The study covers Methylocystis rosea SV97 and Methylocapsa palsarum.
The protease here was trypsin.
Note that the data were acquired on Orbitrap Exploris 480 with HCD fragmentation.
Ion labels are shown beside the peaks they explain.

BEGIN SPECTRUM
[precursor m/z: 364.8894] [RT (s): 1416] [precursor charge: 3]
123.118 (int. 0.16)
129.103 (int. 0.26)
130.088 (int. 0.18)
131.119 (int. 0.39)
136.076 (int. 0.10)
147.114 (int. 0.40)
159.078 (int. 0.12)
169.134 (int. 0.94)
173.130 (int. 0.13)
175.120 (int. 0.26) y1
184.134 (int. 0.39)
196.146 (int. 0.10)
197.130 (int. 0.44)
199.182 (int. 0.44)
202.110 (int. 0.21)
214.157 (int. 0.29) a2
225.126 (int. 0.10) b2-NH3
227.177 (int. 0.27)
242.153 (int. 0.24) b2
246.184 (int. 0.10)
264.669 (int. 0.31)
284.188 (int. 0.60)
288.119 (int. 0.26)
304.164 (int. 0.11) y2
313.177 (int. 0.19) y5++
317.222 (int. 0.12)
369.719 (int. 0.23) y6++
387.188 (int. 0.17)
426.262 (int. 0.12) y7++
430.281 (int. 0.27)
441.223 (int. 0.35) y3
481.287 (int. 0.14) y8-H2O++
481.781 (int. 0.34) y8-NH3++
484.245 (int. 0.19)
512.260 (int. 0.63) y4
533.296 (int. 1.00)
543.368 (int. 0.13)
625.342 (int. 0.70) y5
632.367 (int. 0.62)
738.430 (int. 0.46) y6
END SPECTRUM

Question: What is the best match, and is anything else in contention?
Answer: LQILLAHER [high, 99%]

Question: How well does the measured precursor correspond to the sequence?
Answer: Taking 364.8890 as the calculated m/z, the error equals +1.1 ppm.

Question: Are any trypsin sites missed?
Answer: None.

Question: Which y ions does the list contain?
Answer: y1, y2, y3, y4, y5, y6 and y7.